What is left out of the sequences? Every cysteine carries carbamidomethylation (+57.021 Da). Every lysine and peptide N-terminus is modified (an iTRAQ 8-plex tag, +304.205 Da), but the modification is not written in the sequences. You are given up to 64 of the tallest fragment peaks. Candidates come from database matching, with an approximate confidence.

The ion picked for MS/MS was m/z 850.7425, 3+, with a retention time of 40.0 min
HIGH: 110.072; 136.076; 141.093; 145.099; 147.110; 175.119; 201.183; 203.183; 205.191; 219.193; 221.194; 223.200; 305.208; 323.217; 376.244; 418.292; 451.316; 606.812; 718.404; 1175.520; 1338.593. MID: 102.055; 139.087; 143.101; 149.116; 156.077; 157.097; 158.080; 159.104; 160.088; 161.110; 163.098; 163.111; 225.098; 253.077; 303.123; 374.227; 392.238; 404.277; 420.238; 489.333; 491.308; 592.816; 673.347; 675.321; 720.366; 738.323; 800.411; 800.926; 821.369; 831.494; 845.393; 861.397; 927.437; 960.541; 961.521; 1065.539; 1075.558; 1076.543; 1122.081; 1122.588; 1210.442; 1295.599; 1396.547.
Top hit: AINDLEDHYGQEWTFHDR
Probability: 90%
Elemental formula: C106[13C]7H160N31[15N]O36 | Precursor mass error: +7.0 ppm | Measured neutral mass: 2549.206 Da | Order taken from the database: N3-D4, G10-E12, T14-D17
Peak annotations: 175.119 -> y1, 675.321 -> y5, 861.397 -> y6, 1175.520 -> y9, 1338.593 -> y10, 738.323 -> y11^2, 376.244 -> b1, 489.333 -> b2, 718.404 -> b4, 831.494 -> b5, 960.541 -> b6, 1075.558 -> b7, 606.812 -> b8^2, 845.393 -> b12^2, 102.055 -> immonium E, 110.072 -> immonium H, 136.076 -> immonium Y

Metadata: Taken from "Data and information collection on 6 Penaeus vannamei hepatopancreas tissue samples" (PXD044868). The biological material was derived from Penaeus vannamei. Sample details: material: hepatopancreas; treatment: white spot syndrome virus infection; time: 12 h post infection. The digest was prepared with trypsin. The measurements were made on Q Exactive HF.